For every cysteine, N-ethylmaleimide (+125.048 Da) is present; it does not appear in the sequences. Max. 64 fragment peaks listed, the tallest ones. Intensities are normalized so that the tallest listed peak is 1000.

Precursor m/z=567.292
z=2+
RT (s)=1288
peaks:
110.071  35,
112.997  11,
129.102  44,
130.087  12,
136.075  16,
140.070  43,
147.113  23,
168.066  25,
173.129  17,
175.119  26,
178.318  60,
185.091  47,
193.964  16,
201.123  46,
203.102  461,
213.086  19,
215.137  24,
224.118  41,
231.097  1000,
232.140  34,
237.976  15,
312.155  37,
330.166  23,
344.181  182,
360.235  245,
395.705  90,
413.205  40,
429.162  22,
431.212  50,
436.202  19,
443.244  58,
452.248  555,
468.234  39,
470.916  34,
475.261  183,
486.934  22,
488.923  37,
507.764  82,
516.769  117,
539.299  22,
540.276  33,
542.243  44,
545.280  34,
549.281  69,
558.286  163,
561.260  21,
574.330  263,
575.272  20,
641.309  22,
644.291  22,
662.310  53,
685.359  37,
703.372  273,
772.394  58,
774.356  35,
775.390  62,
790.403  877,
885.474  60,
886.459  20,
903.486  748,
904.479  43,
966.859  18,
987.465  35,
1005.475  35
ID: TELSEVN(+0.98)GRK (prob. 99%)
Calculated monoisotopic mass: 1132.5724 Da
Backbone bonds with an ion: 8 of 9
Order taken from the database: G8-R9
Fragment ions: 147.11 y1, 360.24 y3, 475.26 y4, 574.33 y5, 703.37 y6, 790.40 y7, 395.71 y7++, 903.49 y8, 452.25 y8++, 516.77 y9++, 231.10 b2, 344.18 b3, 431.21 b4, 774.36 b7, 987.47 b9, 129.10 y1-H2O, 130.09 y1-NH3, 685.36 y6-H2O, 772.39 y7-H2O, 885.47 y8-H2O, 886.46 y8-NH3, 443.24 y8-H2O++, 507.76 y9-H2O++, 213.09 b2-H2O, 413.21 b4-H2O, 542.24 b5-H2O, 641.31 b6-H2O, 203.10 a2, 558.29 prec-H2O++, 173.13 int LS-CO, 201.12 int LS, 312.16 int ELS-H2O, 330.17 int ELS

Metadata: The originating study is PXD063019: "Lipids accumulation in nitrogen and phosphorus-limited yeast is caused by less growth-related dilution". Organisms in this study: Yarrowia lipolytica and Rhodotorula toruloides. The sample: strain: IFO0880; material: cells; method: label-free data-dependent acquisition, Orbitrap Fusion Lumos. The peptides come from proteins digested with trypsin. Ion dissociation was performed by HCD.